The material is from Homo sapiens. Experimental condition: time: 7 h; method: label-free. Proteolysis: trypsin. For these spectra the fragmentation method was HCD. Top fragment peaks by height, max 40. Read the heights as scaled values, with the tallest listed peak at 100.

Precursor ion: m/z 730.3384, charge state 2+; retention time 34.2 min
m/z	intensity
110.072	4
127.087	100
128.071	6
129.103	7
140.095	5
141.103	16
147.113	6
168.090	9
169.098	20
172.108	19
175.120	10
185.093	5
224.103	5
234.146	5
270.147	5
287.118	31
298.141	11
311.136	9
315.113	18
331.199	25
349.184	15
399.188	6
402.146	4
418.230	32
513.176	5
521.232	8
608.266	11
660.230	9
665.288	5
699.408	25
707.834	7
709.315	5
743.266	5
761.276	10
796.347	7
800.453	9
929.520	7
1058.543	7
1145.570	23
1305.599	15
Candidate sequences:
  (cam)-PC(cam)SEETPAISPSK (0.80)
  something else (0.20)
Observed mass: 1458.662 Da
Peaks accounted for: 127.087 a1, 129.103 y1-H2O, 141.103 internal-PA-CO, 147.113 y1, 169.098 internal-PA, 185.093 internal-SP, 234.146 y2, 270.147 internal-TPA, 287.118 a2, 315.113 b2, 331.199 y3, 399.188 internal-ETPA, 402.146 b3, 418.230 y4, 513.176 b4-H2O, 660.230 b5, 699.408 y7, 743.266 b6-H2O, 761.276 b6, 800.453 y8, 1058.543 y10, 1145.570 y11, 1305.599 y12